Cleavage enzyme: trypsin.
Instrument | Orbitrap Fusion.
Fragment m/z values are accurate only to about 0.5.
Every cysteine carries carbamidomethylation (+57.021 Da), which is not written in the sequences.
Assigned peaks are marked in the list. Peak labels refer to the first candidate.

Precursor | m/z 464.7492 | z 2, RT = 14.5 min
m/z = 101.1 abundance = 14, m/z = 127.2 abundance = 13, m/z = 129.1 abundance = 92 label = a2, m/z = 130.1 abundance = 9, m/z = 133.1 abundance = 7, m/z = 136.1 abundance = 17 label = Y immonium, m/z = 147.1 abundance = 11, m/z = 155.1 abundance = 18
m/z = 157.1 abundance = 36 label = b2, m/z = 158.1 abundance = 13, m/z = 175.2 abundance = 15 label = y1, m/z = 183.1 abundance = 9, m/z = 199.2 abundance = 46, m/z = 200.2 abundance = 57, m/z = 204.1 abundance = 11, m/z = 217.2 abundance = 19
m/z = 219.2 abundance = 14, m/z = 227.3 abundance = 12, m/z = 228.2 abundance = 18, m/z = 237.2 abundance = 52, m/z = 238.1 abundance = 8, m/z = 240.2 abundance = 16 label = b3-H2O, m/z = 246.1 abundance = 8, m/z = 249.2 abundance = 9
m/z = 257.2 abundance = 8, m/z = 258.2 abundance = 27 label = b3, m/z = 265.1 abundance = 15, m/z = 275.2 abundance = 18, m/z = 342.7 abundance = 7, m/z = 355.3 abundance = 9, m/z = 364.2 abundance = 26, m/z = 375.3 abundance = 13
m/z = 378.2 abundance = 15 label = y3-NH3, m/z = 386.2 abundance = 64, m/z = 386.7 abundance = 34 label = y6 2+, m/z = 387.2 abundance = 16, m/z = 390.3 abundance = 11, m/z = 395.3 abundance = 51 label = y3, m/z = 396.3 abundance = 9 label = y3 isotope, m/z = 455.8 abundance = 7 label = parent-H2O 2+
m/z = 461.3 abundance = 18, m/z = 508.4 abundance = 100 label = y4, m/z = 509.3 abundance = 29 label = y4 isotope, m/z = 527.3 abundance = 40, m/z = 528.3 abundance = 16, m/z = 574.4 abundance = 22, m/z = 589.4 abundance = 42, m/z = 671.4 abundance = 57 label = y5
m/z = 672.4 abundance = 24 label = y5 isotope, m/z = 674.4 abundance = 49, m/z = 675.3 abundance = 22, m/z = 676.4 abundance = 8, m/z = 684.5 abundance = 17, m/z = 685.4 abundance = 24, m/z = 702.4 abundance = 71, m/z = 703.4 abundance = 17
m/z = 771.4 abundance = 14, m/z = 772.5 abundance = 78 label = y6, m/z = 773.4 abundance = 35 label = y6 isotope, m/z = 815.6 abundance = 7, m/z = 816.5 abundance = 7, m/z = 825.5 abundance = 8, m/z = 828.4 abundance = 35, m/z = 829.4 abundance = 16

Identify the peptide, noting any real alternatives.
1) GVTYIYGR (confidence 0.99)

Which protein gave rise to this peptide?
Vinylacetyl-CoA Delta-isomerase (Nmar_0207, A9A1Y2), residues 229 to 236.